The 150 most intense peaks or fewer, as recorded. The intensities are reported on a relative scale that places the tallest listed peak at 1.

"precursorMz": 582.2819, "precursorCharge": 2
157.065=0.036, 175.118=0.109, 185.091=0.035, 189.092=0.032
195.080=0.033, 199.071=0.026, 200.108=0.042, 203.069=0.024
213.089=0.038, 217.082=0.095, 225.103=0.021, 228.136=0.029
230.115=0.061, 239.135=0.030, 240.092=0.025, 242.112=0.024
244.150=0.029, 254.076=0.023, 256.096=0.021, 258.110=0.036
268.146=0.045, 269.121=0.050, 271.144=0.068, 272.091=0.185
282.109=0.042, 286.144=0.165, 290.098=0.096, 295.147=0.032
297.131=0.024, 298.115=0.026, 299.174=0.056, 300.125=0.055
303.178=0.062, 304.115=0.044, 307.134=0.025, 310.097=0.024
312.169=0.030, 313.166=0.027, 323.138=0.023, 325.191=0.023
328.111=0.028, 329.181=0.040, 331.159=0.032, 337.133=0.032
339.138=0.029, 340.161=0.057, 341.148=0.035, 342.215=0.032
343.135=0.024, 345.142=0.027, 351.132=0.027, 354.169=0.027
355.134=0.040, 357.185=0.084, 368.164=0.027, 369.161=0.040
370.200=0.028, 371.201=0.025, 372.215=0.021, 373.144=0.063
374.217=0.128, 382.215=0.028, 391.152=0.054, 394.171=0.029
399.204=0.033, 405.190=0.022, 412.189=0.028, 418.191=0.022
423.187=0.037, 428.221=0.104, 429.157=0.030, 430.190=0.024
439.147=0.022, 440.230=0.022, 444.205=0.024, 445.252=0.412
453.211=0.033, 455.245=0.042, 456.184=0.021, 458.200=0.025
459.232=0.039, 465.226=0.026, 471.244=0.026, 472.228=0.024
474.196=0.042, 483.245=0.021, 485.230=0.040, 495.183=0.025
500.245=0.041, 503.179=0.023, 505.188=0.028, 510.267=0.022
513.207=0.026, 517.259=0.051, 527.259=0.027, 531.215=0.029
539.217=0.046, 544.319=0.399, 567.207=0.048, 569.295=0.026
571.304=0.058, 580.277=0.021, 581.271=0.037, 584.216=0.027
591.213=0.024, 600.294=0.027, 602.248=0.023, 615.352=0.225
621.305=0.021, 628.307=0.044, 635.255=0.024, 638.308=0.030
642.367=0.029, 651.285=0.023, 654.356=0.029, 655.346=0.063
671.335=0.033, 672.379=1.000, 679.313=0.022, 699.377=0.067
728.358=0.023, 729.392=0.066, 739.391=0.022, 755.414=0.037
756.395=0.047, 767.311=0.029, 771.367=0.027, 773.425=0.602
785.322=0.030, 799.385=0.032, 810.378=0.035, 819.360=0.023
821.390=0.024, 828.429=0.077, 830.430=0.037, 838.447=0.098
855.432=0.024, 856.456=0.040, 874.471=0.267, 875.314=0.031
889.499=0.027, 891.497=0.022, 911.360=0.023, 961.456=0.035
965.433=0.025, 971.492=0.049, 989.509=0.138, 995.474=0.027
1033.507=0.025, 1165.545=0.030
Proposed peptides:
  SSDTTGAVAAQR - firm, 99%
Modified residues: none
Elemental formula: C45H78N16O20
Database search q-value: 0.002
Organism: Sparus aurata
Observed mass: 1162.549 Da
Order taken from the database: none
Annotation:
175.118 y1
199.071 int DT-H2O
217.082 int DT
228.136 int GAV
230.115 int TGA
272.091 b3-H2O
290.098 b3
303.178 y2
304.115 int SDT
329.181 int TGAV
331.159 int TTGA
357.185 y3-NH3
374.217 y3
391.152 b4
428.221 y4-NH3
445.252 y4
544.319 y5
602.248 b7-H2O
615.352 y6
655.346 y7-NH3
672.379 y7
755.414 y8-H2O
756.395 y8-NH3
773.425 y8
856.456 y9-H2O
874.471 y9
971.492 y10-H2O
989.509 y10

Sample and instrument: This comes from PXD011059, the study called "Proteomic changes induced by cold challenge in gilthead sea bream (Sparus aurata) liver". The material is from Sparus aurata. The sample: material: liver (pool of three fish); time: t1 (end of 4-week cooling to 11 °C); medium: experimental feed formulation; setting: recirculating aquaculture system tanks; extract: urea/thiourea/CHAPS protein extract, filter-aided tryptic digest. Digestion: trypsin. Note that the instrument was Q-Tof Ultima.